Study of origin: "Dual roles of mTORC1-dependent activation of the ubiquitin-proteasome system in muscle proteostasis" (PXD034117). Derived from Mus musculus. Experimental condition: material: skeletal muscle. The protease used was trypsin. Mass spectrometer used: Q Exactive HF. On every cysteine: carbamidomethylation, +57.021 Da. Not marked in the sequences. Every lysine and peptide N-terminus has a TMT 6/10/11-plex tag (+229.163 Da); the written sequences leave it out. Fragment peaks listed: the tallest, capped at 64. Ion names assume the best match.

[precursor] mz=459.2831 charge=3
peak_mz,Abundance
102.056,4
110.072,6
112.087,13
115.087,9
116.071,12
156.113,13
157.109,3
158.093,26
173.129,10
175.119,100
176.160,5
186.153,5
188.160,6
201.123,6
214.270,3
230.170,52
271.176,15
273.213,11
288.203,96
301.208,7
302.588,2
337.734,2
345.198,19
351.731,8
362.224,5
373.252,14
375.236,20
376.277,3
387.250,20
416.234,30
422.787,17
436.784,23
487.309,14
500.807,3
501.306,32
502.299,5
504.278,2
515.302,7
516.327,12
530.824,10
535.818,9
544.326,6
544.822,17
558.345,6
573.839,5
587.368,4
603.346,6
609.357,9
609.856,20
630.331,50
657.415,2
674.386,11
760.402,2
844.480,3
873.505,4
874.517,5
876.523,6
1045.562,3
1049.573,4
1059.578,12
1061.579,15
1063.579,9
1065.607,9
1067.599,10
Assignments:
175.119 y1
288.203 y2
375.236 y3
504.278 y4
603.346 y5
674.386 y6
516.327 y7 2+
345.198 b1
351.731 b2 2+
387.250 b3 2+
436.784 b4 2+
501.306 b5 2+
544.822 b6 2+
157.109 y1-H2O
158.093 y1-NH3
271.176 y2-NH3
535.818 b6-H2O 2+
173.129 int(SL-CO)
201.123 int(SL)
657.415 int(KAVE)
102.056 Imm-E
112.087 Imm-R-NH3
230.170 tag ion
Proposed peptide: DKAVESLR
Estimated confidence: confident, 99%
Molecular formula: C54[13C]8H108N14[15N]2O18
Monoisotopic mass: 1374.8237 Da
Precursor mass error: +2.8 ppm
Matched intensity: 58%
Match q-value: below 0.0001
Residues the ladder does not order: none